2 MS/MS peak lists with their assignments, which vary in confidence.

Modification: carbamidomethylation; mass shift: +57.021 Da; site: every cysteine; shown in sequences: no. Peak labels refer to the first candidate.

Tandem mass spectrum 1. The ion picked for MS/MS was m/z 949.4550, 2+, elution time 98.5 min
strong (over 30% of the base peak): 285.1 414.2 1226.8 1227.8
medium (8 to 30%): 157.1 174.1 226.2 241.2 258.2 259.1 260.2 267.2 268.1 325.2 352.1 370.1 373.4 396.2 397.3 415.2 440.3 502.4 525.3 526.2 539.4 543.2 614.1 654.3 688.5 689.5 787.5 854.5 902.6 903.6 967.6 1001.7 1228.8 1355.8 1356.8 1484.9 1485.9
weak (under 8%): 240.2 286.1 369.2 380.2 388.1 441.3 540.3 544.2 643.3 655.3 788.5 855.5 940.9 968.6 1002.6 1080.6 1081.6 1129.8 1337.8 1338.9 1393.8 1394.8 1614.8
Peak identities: y2 (260.2), y3 (373.4), y4 (502.4), y5 (688.5), y6 (787.5), y7 (902.6), y8 (1001.7), y9 (1129.8), y10 (1226.8), y10++ (614.1), y11 (1355.8), y12 (1484.9), b1 (157.1), b2 (285.1), b3 (414.2), b4 (543.2), y11-H2O (1337.8), y11-NH3 (1338.9), b2-H2O (267.2), b3-H2O (396.2), b4-H2O (525.3), b5-H2O (654.3), b3 13C (415.2), b4 13C (544.2), y5 13C (689.5), y7 13C (903.6), y8 13C (1002.6), y10 13C (1227.8), y11 13C (1356.8), y12 13C (1485.9)
Assignment: [+27.9949]-QQEEEPQVDVWELLK 65%

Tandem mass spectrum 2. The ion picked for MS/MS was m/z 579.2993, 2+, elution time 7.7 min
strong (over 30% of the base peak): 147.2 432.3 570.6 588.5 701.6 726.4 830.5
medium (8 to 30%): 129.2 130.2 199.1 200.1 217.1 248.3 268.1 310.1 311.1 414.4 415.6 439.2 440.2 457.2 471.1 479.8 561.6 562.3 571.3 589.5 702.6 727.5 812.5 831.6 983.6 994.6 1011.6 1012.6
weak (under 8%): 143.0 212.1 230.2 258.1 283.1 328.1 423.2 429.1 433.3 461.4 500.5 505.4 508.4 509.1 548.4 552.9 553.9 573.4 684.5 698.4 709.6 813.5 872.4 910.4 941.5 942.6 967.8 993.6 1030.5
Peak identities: y1 (147.2), y2 (248.3), y4 (432.3), y5 (588.5), y6 (701.6), y7 (830.5), y8++ (479.8), y9++ (508.4), b1 (143.0), b2 (200.1), b3 (328.1), b4 (457.2), b6 (726.4), b8 (910.4), b9 (1011.6), y1-H2O (129.2), y2-H2O (230.2), y6-NH3 (684.5), y7-H2O (812.5), y8-NH3 (941.5), b3-H2O (310.1), b4-H2O (439.2), b9-H2O (993.6), b9-NH3 (994.6), a6 (698.4), precursor-H2O++ (570.6), y4 13C (433.3), y5 13C (589.5), y6 13C (702.6), b6 13C (727.5), y7 13C (831.6), b9 13C (1012.6)
Assignment: [+27.9949]-NGQEIRPSTK 75%

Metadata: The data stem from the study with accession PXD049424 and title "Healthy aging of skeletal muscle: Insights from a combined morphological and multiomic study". The sample was sourced from Homo sapiens. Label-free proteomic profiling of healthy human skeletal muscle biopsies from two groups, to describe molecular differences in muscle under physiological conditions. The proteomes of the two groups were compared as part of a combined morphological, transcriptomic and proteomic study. The proteins underwent trypsin digestion. Fragment spectra were generated by HCD and measured on Orbitrap Fusion Lumos. MS2 resolution: low (0.5 m/z tolerance).